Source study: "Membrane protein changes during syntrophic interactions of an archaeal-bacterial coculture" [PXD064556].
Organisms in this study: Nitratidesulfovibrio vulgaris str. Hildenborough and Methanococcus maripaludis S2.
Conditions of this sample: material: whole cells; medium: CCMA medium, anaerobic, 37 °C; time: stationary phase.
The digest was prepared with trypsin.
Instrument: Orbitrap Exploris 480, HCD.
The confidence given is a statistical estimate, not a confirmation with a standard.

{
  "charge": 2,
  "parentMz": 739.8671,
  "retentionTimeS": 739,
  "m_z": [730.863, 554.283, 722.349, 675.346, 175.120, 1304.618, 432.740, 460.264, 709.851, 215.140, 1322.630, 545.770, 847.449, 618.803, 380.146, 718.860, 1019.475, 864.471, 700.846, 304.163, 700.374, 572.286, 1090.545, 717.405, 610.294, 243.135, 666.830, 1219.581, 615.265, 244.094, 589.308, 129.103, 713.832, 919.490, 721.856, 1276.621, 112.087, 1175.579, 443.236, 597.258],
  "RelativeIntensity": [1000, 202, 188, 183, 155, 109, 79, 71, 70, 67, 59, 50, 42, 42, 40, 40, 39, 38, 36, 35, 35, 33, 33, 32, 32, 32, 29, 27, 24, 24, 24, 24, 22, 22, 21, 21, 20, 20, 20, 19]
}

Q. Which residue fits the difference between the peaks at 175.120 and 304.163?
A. Gap 129.043: glutamate (E), residue mass 129.043.

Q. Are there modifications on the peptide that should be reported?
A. None to report.

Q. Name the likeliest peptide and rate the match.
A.
1. ELENEFKERER 99%

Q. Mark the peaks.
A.
- immonium R-NH3, 112.087
- y1, 175.120
- a2, 215.140
- b2, 243.135
- int(EN), 244.094
- y2, 304.163
- y6^2, 432.740
- y3-NH3, 443.236
- y3, 460.264
- y8-NH3^2, 545.770
- y8^2, 554.283
- y4-NH3, 572.286
- y4, 589.308
- b5-H2O, 597.258
- y9-NH3^2, 610.294
- b5, 615.265
- y9^2, 618.803
- y10-NH3^2, 666.830
- y10^2, 675.346
- y5-NH3, 700.374
- y5, 717.405
- prec-H2O^2, 730.863
- y6-NH3, 847.449
- y6, 864.471
- b8, 1019.475
- b9, 1175.579
- y9-NH3, 1219.581
- a10, 1276.621
- b10, 1304.618

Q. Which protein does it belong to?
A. Ribonuclease Y (rny, Q728D2, Nitratidesulfovibrio vulgaris), residues 71 to 81.

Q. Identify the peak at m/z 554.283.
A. You are looking at y8^2 at m/z 554.283, which corresponds to the last 8 residues (NEFKERER), charge 2+.

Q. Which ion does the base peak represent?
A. That peak, m/z 730.863, is prec-H2O^2: the whole peptide after loss of water.

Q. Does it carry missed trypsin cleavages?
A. Yes; the enzyme missed 2, after K7 and R9.